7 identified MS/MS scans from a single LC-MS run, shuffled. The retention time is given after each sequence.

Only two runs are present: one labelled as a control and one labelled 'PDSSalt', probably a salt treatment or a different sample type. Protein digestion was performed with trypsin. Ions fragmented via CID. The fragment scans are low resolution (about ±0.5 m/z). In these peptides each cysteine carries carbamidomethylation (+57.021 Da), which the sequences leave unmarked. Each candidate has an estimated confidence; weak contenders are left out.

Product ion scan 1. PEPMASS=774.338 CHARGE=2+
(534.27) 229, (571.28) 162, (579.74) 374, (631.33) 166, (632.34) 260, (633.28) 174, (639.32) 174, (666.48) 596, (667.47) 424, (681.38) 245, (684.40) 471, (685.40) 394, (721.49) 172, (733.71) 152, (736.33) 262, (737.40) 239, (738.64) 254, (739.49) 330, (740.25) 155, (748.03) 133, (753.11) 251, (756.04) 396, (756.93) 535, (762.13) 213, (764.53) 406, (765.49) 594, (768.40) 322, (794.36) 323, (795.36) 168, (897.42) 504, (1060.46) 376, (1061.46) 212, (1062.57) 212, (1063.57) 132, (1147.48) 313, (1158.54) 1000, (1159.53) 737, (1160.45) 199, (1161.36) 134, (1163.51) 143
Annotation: y4 534.27, y5 681.38, parent-H2O++ 765.49, y6 768.40, y7 897.42, y8 1060.46, y8 isotope 1061.46, y9 1147.48
Best candidate: VGDESYESFMVER
Match probability: 0.99
tR = 55.5 min

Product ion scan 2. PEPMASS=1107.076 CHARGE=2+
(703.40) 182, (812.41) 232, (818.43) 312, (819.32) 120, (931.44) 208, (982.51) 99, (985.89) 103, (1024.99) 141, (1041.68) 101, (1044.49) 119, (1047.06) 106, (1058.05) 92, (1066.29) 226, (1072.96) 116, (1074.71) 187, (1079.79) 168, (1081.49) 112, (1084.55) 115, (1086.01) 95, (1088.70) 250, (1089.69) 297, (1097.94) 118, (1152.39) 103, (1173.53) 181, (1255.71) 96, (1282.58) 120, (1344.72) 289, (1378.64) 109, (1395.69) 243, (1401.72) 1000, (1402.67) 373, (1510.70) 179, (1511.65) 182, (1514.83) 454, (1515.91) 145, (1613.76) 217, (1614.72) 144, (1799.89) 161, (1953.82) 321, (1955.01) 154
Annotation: y6 703.40, b8 812.41, y7 818.43, y7 isotope 819.32, y8 931.44, y9 1044.49, parent-H2O++ 1097.94, y10 1173.53, b13 1282.58, y12 1344.72, b14-NH3 1378.64, b14 1395.69, y13 1401.72, y13 isotope 1402.67, b15 1510.70, b15 isotope 1511.65, y14 1514.83, y14 isotope 1515.91, y15 1613.76, y15 isotope 1614.72, y17 1799.89, b19 1953.82, b19 isotope 1955.01
Best candidate: WGGLGEVLGGNELIDSQLDIK
Match probability: 0.99
tR = 84.5 min

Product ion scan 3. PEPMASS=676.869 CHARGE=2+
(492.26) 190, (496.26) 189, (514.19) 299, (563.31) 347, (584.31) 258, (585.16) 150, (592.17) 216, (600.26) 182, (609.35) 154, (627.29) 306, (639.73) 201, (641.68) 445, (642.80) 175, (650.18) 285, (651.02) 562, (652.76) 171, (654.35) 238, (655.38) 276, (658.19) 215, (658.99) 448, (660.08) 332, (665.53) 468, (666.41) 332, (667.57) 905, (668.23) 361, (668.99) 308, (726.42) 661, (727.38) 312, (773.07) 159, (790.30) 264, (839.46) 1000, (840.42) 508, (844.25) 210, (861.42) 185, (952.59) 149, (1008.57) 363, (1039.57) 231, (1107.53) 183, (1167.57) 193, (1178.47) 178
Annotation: y4 492.26, b5-H2O 496.26, b5 514.19, y5 563.31, y10++ 584.31, b6-H2O 609.35, b6 627.29, parent-H2O++ 667.57, y6 726.42, y6 isotope 727.38, b7 790.30, y7 839.46, y7 isotope 840.42, b8 861.42, y8 952.59, b9 1008.57, y9 1039.57, b10 1107.53, y10 1167.57, b11 1178.47
Best candidate: GQQSLIYAFVAR
Match probability: 0.99
tR = 64.8 min

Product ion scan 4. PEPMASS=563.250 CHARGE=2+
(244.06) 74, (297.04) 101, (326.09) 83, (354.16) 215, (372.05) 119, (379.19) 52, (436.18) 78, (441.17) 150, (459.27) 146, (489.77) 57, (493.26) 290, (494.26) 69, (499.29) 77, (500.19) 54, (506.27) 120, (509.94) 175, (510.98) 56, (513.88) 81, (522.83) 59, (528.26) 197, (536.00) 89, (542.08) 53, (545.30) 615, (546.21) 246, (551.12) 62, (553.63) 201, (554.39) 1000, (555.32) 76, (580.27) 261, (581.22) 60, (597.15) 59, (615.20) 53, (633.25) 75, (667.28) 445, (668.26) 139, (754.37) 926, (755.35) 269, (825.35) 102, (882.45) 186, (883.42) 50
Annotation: b3 244.06, b5-H2O 354.16, b5 372.05, y3 379.19, y4 436.18, b6-H2O 441.17, b6 459.27, y5 493.26, y5 isotope 494.26, y11++ 506.27, b7-H2O 528.26, b7 546.21, parent-H2O++ 554.39, y6 580.27, y6 isotope 581.22, b8-H2O 615.20, b8 633.25, y7 667.28, y7 isotope 668.26, y8 754.37, y8 isotope 755.35, y9 825.35, y10 882.45, y10 isotope 883.42
Best candidate: GGEGASSSGGGFR
Match probability: 0.99
tR = 17.0 min

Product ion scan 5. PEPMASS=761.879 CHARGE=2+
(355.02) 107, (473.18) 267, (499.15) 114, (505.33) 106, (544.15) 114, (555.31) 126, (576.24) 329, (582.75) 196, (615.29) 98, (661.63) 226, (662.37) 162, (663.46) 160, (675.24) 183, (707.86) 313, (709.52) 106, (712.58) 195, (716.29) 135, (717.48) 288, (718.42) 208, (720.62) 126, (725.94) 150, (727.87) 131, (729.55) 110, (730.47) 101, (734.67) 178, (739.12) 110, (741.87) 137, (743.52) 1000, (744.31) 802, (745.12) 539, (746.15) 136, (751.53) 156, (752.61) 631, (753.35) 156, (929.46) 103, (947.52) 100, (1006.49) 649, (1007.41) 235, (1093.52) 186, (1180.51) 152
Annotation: b6-H2O 499.15, y4 505.33, y5 576.24, y6 675.24, parent-H2O++ 752.61, b10-H2O 929.46, b10 947.52, y9 1006.49, y9 isotope 1007.41, y10 1093.52, y11 1180.51
Best candidate: TVAASSPYAVAQDSR
Match probability: 0.99
tR = 35.6 min

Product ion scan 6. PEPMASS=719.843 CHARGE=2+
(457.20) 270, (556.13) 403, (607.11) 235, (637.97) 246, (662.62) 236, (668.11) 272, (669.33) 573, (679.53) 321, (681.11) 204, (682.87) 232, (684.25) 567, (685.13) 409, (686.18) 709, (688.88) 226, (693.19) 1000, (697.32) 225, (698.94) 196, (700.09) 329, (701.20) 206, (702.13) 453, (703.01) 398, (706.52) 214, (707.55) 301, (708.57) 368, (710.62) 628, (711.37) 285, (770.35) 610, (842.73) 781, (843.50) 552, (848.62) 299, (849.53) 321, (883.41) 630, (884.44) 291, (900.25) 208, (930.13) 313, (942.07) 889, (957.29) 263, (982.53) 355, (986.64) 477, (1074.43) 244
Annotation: b4 457.20, b5 556.13, y11++ 662.62, b6 669.33, parent-H2O++ 710.62, y6 770.35, y7 883.41, y7 isotope 884.44, y8 982.53, b9 1074.43
Best candidate: DPDEVLYEISMK
Match probability: 0.99
tR = 70.2 min

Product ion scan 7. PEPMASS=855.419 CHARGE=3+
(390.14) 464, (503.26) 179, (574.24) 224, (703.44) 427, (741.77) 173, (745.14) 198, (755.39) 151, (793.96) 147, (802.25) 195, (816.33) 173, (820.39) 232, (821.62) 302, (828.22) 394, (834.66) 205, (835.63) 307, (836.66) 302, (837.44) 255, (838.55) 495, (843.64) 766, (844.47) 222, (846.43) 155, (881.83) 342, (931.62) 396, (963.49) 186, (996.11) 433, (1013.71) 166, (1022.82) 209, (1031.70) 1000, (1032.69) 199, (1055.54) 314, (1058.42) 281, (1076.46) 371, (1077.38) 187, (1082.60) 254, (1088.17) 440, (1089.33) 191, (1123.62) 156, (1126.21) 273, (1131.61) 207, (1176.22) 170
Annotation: y3 390.14, y4 503.26, y5 574.24, y6 703.44, y13++ or b7-H2O 745.14, y7 802.25, b15-H2O++ 816.33, b16++ 881.83, b17++ 931.62, b9 963.49, b18++ 996.11, b19++ 1031.70, b10-H2O 1058.42, b10 1076.46, b10 isotope 1077.38, y19++ 1082.60, b20++ 1088.17, y20++ 1126.21, b21++ 1131.61
Best candidate: EAISTCTEALSIDEELVEALSQR
Match probability: 0.99
tR = 91.1 min